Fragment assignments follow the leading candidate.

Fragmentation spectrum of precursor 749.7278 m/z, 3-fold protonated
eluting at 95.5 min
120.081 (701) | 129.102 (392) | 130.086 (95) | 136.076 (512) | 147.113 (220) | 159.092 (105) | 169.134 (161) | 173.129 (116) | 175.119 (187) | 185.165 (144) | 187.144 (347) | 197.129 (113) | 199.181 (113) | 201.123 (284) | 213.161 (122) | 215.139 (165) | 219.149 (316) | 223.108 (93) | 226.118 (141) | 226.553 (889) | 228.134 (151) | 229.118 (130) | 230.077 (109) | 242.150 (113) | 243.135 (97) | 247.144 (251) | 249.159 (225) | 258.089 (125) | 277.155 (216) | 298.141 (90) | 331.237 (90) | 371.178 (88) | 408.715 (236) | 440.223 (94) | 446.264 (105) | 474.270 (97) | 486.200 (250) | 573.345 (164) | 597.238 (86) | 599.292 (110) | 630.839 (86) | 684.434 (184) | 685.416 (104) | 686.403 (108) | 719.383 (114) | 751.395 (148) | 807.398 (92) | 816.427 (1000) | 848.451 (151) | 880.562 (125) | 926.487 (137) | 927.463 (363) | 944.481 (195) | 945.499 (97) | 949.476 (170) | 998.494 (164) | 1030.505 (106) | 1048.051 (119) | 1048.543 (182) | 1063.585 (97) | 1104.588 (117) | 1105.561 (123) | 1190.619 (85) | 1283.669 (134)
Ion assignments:
ion	m/z
y1 +K	147.113
y3 +IA	331.237
y4 +D	446.264
y6 +C(cam)I	719.383
y7 +P	816.427
y7++	408.715
y8 +Q	944.481
b2 +FV	247.144
b4 +LN	474.270
b5 +V	573.345
b8 +STS	848.451
b11 +LND	1190.619
y1-H2O	129.102
y1-NH3	130.086
y2-NH3	201.123
y8-H2O	926.487
y8-NH3	927.463
a2	219.149
internal-PC(cam)I	371.178
internal-PC(cam)ID	486.200
imm. F	120.081
Putative IDs: {"FVLNVSTSLNDIQPC(cam)IDIAK": "99%"}
Formula: C99H163N25O32S; Calculated mass: 2246.1617 Da; Precursor error: -0.0 ppm; Bond coverage: 11 of 19; Precursor neutral mass: 2246.162 Da

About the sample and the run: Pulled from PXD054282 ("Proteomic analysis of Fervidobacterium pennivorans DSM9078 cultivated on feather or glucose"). The sample was obtained from Fervidobacterium pennivorans DSM 9078. Sample conditions: strain: DSM 9078; genome: CP003260. The peptides come from proteins digested with trypsin. What were the spectra measured on? Orbitrap Exploris 480.